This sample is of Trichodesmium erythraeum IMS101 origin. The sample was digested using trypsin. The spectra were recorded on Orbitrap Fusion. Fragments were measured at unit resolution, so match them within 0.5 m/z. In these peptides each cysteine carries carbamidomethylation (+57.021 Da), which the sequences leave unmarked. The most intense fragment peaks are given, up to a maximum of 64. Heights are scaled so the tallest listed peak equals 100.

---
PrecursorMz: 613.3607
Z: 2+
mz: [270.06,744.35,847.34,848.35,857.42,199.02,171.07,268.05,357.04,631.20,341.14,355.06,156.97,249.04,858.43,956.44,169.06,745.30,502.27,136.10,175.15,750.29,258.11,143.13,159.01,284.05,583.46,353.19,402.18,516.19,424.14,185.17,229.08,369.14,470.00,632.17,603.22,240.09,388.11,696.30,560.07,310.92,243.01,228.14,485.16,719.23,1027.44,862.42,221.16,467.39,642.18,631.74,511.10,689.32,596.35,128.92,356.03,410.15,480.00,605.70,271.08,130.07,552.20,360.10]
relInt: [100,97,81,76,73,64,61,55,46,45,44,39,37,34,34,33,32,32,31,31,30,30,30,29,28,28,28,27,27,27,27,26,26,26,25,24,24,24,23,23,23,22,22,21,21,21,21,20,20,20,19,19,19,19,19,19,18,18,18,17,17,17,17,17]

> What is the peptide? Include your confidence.
TPAVLIENLQK
Est. probability: 99%

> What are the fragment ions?
388.11 y3, 502.27 y4, 631.20 y5, 744.35 y6, 857.42 y7, 956.44 y8, 1027.44 y9, 199.02 b2, 270.06 b3, 369.14 b4, 258.11 y2-NH3, 485.16 y4-NH3, 171.07 a2, 341.14 a4, 696.30 a7, 745.30 y6 M+1, 858.43 y7 M+1